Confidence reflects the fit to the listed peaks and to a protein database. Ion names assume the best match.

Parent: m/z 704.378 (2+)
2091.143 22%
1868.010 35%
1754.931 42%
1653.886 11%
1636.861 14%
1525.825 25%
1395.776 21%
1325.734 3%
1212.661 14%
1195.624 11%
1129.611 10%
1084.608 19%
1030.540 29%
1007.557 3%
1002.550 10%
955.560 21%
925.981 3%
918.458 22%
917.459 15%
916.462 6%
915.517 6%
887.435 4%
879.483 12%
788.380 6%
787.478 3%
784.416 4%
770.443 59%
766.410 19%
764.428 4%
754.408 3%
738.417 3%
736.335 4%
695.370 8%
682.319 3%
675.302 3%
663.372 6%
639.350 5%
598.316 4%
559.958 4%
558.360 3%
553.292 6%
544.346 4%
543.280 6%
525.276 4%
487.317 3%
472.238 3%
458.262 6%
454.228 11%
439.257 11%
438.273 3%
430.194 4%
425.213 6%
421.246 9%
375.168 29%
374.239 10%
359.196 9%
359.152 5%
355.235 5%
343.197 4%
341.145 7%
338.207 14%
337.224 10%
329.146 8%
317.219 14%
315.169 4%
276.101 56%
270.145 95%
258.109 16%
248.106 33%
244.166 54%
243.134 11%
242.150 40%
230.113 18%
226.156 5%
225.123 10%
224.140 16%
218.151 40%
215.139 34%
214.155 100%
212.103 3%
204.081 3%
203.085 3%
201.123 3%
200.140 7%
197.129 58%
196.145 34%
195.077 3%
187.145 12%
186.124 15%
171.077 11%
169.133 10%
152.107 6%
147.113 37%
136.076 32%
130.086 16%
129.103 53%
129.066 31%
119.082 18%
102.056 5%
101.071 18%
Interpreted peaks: y7-NH3 = 770.44 | y1-H2O = 129.10 | y1 = 147.11 | a2 = 215.14 | immonium Y = 136.08 | immonium Q = 101.07 | y1-NH3 = 130.09 | b2 = 243.13 | y9 = 1002.55 | b2-H2O = 225.12 | b10-H2O = 1129.61 | y3 = 374.24 | precursor-H2O^2 = 695.37 | y8^2 = 458.26 | y8 = 915.52 | a1 = 102.06 | y4 = 487.32 | y5 = 558.36 | y7 = 787.48
Candidates: {"ELYSQTQAILNK": "high, 99%"}
Formula: C62H102N16O21; Bonds covered: 8 of 11; Protein match: Aspartate-semialdehyde dehydrogenase (asd, Q04797); Protein positions: 169-180; Organism: Bacillus subtilis; Neutral mass: 1406.741 Da; Order taken from the database: E1-L2, T6-Q7, L10-N11

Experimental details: The biological material was derived from Bacillus subtilis subsp. subtilis str. 168. The proteins had been digested by trypsin. The mass spectrometer was Q Exactive.